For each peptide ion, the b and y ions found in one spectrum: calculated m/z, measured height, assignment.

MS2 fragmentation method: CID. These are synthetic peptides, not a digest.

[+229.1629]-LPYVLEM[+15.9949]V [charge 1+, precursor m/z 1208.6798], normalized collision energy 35
m/z 1091.6008; h 320; ion b7
m/z 944.5654; h 1000; ion b6
m/z 866.4328; h 600; ion y7
m/z 815.5228; h 540; ion b5
m/z 702.4388; h 590; ion b4
m/z 606.3167; h 20; ion y5
m/z 603.3704; h 220; ion b3
m/z 507.2483; h 30; ion y4
m/z 440.3070; h 10; ion b2
m/z 343.2543; h 50; ion b1

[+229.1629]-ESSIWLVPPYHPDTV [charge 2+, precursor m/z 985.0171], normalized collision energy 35
m/z 1538.8204; h 30; ion b11
m/z 1401.7616; h 20; ion b10
m/z 1323.6732; h 30; ion y11
m/z 1141.6455; h 20; ion b8
m/z 1137.5939; h 20; ion y10
m/z 1044.5928; h 1000; ion b7
m/z 1024.5098; h 30; ion y9
m/z 945.5243; h 370; ion b6
m/z 926.4776; h 370; ion b14^2
m/z 925.4414; h 910; ion y8
m/z 875.9537; h 150; ion b13^2
m/z 832.4402; h 110; ion b5
m/z 828.3887; h 40; ion y7
m/z 818.4402; h 20; ion b12^2
m/z 805.9143; h 10; ion y14^2
m/z 769.9139; h 110; ion b11^2
m/z 731.3359; h 10; ion y6
m/z 646.3609; h 80; ion b4
m/z 569.3006; h 10; ion y10^2
m/z 568.2725; h 20; ion y5
m/z 533.2769; h 30; ion b3
m/z 431.2137; h 30; ion y4
m/z 359.2128; h 20; ion b1

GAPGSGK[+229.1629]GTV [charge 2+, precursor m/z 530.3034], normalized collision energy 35
m/z 690.4348; h 20; ion y5
m/z 471.7639; h 50; ion b9^2
m/z 466.2741; h 1000; ion y8^2
m/z 392.7294; h 10; ion b7^2

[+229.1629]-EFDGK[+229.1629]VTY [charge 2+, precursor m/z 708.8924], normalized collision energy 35
m/z 1058.5720; h 180; ion y7
m/z 1035.5875; h 10; ion b5
m/z 911.5035; h 80; ion y6
m/z 796.4766; h 870; ion y5
m/z 739.4551; h 20; ion y4
m/z 678.3297; h 40; ion b4
m/z 621.3082; h 1000; ion b3
m/z 618.3555; h 440; ion b7^2
m/z 567.8316; h 400; ion b6^2
m/z 529.7896; h 10; ion y7^2
m/z 518.2974; h 240; ion b5^2
m/z 506.2812; h 80; ion b2
m/z 359.2128; h 130; ion b1

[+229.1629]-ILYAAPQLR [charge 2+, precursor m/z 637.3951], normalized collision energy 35
m/z 1099.6713; h 110; ion b8
m/z 986.5872; h 150; ion b7
m/z 931.5359; h 1000; ion y8
m/z 818.4519; h 610; ion y7
m/z 761.4759; h 750; ion b5
m/z 690.4388; h 370; ion b4
m/z 655.3886; h 300; ion y6
m/z 619.4017; h 280; ion b3
m/z 584.3515; h 160; ion y5
m/z 513.3143; h 200; ion y4
m/z 456.3383; h 370; ion b2
m/z 343.2543; h 490; ion b1
m/z 288.2030; h 20; ion y2